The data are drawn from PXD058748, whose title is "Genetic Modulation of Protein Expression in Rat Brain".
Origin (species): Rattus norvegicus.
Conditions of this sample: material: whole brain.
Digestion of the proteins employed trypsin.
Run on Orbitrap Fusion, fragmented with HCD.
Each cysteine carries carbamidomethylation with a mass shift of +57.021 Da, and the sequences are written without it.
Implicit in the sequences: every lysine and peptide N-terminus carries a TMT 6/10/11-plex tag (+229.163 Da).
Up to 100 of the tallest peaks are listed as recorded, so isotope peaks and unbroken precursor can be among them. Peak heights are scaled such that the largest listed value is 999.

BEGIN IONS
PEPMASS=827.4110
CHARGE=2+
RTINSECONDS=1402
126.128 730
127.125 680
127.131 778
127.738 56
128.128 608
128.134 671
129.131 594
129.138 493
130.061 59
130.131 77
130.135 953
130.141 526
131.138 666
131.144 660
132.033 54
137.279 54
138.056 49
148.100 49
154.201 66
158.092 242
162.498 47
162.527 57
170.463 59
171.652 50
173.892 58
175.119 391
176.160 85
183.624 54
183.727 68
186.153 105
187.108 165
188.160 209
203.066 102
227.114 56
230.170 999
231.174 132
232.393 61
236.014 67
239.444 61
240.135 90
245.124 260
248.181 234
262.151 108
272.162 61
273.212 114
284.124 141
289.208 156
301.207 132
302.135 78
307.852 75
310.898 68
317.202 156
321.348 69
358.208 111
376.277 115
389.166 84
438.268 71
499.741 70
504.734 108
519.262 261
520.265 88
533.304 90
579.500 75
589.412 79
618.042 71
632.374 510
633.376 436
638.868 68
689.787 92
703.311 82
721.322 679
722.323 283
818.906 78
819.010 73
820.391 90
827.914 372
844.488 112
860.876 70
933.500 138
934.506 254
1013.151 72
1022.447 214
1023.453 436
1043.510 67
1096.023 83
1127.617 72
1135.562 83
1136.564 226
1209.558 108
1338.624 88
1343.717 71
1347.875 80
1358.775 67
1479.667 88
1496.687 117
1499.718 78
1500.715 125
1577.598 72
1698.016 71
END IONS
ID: SSDSDVSDVSAISR (99%)
Mods: only the fixed ones | Matched intensity: 69% | Backbone bonds with an ion: 8 of 13 | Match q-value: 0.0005 | Protein's organism: Rattus norvegicus | Observed mass: 1652.807 Da | Order not shown by the fragments: S2-D3, S4-D5, S7-D8, S10-I12
Peak identities:
tag ion 230.170
reporter 130.135
reporter 127.131
reporter 126.128
reporter 127.125
b5 721.322
reporter 128.134
reporter 131.138
reporter 131.144
reporter 128.128
reporter 129.131
reporter 130.141
y6 632.374
reporter 129.138
y6 isotope 633.376
y1 175.119
b5 isotope 722.323
b3 519.262
y2-NH3 245.124
y1-NH3 158.092
b8 1022.447
a1 289.208
b1 317.202
internal-SDV-H2O 284.124
y9 933.500
tag ion isotope 231.174
y3-NH3 358.208
y2 262.151
y5 533.304
b6 820.391
b3 isotope 520.265
internal-SDVS 389.166
y11 1135.562
b5-H2O 703.311
internal-SDV 302.135
reporter 130.131
internal-SAI 272.162